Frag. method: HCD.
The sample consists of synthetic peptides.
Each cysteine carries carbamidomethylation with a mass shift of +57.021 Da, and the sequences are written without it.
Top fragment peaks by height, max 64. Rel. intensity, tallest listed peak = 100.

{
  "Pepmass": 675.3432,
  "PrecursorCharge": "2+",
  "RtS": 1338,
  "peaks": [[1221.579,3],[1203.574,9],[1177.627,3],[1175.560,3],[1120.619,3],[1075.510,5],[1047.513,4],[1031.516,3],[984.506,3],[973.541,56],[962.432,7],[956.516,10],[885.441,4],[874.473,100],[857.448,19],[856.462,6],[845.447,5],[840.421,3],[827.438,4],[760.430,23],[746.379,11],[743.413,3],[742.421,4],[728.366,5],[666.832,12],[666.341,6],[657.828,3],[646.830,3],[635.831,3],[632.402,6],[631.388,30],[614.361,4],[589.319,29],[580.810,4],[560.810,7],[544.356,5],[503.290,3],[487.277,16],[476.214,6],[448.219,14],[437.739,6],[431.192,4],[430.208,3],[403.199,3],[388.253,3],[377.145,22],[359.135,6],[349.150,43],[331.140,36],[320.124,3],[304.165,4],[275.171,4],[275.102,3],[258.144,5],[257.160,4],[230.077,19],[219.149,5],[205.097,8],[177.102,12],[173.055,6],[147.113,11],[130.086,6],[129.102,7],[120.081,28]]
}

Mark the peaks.
y1 +K (147.113), y2 +Q (275.171), y3 +L (388.253), y4 +R (544.356), y5 +S (631.388), y6 +E (760.430), y7 +N (874.473), y7^2 (437.739), y8 +V (973.541), y8^2 (487.277), y9 +F (1120.619), y9^2 (560.810), y10 +G (1177.627), y10^2 (589.319), y11^2 +D (646.830), b2 +GD (173.055), b3 +G (230.077), b4 +F (377.145), b5 +V (476.214), b9 (962.432), b10 +L (1075.510), b11 +Q (1203.574), y1-18 (129.102), y1-17 (130.086), y2-18 (257.160), y2-17 (258.144), y5-17 (614.361), y6-18 (742.421), y7-18 (856.462), y7-17 (857.448), y8-17 (956.516), y10-17^2 (580.810), b4-18 (359.135), a4 (349.150), a5 (448.219), prec-18^2 (666.341), prec-17^2 (666.832), GF-28 internal (177.102), GF internal (205.097), GFV internal (304.165), DGF internal (320.124), imm(F) (120.081)

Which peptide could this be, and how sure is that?
GDGFVNESRLQK, probability 99%

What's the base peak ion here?
Ion: y7. m/z: 874.473. Corresponds to the last 7 residues (NESRLQK), charge 1+.

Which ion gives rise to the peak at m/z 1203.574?
For m/z 1203.574, the assignment is b11: the first 11 residues (GDGFVNESRLQ), charge 1+.